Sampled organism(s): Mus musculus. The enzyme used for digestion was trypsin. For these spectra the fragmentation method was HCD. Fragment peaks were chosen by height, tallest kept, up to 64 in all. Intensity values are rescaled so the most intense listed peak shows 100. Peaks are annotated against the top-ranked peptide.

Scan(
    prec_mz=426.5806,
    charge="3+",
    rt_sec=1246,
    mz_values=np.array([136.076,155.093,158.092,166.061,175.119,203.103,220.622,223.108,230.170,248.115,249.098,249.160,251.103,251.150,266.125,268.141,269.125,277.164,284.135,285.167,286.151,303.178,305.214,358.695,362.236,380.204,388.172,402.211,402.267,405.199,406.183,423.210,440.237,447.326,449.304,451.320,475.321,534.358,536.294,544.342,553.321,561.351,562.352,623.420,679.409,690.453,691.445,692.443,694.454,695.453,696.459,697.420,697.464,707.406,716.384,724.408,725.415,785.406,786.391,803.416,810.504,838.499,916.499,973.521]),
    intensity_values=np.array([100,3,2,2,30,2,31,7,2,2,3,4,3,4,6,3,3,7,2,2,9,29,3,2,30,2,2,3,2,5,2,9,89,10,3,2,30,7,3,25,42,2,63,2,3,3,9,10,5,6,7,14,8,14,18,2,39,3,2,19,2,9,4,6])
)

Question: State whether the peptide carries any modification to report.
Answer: Yes, list a TMTpro tag on the N-terminus.

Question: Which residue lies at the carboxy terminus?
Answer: Arginine, R.

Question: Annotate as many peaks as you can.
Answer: immonium Y = 136.076, y1-NH3 = 158.092, y1 = 175.119, y3++ = 220.622, SY-CO internal = 223.108, SY internal = 251.103, IH internal = 251.150, HQ internal = 266.125, y4++ = 277.164, y2-H2O = 285.167, y2-NH3 = 286.151, y2 = 303.178, cleaved tag = 305.214, y5++ = 358.695, b1 = 362.236, y6++ = 402.211, y3-NH3 = 423.210, y3 = 440.237, a2 = 447.326, b2 = 475.321, a3 = 534.358, y4-NH3 = 536.294, b3-H2O = 544.342, y4 = 553.321, b3 = 562.352, a4 = 697.420, b4-H2O = 707.406, y5 = 716.384, b4 = 725.415, y6-H2O = 785.406, y6-NH3 = 786.391, y6 = 803.416, a5 = 810.504, b5 = 838.499, y7 = 916.499

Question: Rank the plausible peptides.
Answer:
- [+304.2071]-GLSYIHQR (99%)

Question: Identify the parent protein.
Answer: Cyclin-dependent kinase 14 (Cdk14, O35495), residues 243 to 250.

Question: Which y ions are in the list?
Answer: y1, y2, y3, y4, y5, y6 and y7.